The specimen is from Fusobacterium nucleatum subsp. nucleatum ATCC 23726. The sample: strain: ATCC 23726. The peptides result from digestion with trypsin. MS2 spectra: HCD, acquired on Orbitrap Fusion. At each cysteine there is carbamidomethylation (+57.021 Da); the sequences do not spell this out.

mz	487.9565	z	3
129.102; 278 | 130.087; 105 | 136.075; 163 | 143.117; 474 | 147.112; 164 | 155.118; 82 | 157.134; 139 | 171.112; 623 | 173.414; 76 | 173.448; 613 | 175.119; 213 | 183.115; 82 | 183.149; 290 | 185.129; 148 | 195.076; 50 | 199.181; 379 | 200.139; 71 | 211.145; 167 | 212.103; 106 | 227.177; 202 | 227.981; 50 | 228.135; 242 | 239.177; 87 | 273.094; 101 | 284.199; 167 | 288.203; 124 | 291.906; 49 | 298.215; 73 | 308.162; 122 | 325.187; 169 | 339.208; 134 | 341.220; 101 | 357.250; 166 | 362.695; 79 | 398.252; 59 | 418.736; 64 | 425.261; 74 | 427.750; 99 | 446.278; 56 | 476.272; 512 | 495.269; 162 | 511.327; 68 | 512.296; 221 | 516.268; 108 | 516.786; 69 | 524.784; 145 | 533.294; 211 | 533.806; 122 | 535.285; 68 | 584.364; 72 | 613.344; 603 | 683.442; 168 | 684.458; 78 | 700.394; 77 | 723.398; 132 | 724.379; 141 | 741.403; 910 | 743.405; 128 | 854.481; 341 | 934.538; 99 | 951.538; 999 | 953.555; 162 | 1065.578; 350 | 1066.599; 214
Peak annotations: y1 +R 175.12 | y2 +L 288.20 | y3 +H 425.26 | y4 +S 512.30 | y5 +T 613.34 | y6 +Q 741.40 | y7 +L 854.48 | y7 2+ 427.75 | y8 +P 951.54 | y8 2+ 476.27 | y9 +N 1065.58 | y9 2+ 533.29 | b2 +VA 171.11 | b3 +L 284.20 | b5 +IN 511.33 | y4-NH3 495.27 | y6-H2O 723.40 | y6-NH3 724.38 | y6-NH3 2+ 362.70 | y7-H2O 2+ 418.74 | y9-NH3 2+ 524.78 | a2 143.12 | int(AL-CO) 157.13 | int(PL-CO) 183.15 | int(AL) 185.13 | int(LI-CO) 199.18 | int(IN-CO) 200.14 | int(PL) 211.15 | int(NP) 212.10 | int(LI) 227.18 | int(IN) 228.14 | int(ALI) 298.22 | int(INP) 325.19 | int(LIN) 341.22
Putative peptide: VALINPLQTSHLR
Confidence: firm, 99%
Chemical formula: C65H112N20O18 | Calculated monoisotopic mass: 1460.8463 Da | Matched intensity: 70% | Residues whose order the peaks leave open: V1-A2